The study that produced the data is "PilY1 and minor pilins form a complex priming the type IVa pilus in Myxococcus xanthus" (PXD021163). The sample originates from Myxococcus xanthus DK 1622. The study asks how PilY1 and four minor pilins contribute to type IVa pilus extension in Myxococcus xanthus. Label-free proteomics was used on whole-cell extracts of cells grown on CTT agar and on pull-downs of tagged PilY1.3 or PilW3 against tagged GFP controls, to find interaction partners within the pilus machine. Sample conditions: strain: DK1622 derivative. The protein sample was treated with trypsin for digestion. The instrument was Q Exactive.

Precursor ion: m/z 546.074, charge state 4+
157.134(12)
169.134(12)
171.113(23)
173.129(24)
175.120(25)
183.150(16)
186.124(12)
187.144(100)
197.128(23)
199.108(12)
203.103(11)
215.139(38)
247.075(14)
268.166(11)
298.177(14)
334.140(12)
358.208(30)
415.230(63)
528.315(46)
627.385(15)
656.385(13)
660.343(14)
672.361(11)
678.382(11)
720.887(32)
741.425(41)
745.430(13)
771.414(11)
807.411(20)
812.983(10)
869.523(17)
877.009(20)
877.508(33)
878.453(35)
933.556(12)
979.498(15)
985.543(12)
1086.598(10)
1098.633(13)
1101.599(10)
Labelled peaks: 358.208: y4; 415.230: y5 +G; 528.315: y6 +I; 627.385: y7 +V; 741.425: y8 +N; 869.523: y9 +K; 678.382: y13 2+; 812.983: y15 2+ +IR; 877.009: y16 2+ +Q; 933.556: y17 2+ +I; 656.385: y18 3+ +T; 215.139: b2 +IT; 186.124: y2-H2O; 197.128: b2-H2O; 298.177: b3-H2O; 187.144: a2; 171.113: internal IG; 203.103: internal TT; 268.166: internal IGP; 877.508: y16 2+ 13C
Call: ITTIQIRPEFIKNVIGPGGK
How sure: near certain, 99%
Close rivals: none
PTMs: none
Chemical formula: C100H169N27O27
Calculated monoisotopic mass: 2180.2681 Da
Share of listed intensity explained: 63%
Cleavages seen: 11 of 19
Source protein: Polyribonucleotide nucleotidyltransferase (pnp, Q1DAM1)
Protein positions: 555-574
Species: Myxococcus xanthus
Residues whose order the peaks leave open: I1-T2, I6-R7, P8-I11, P17-K20
Looks chimeric with: LTAFELGWR, 2+, precursor 546.80. Ions: 175.120: y1; 660.343: y5; 807.411: y6; 878.453: y7; 979.498: y8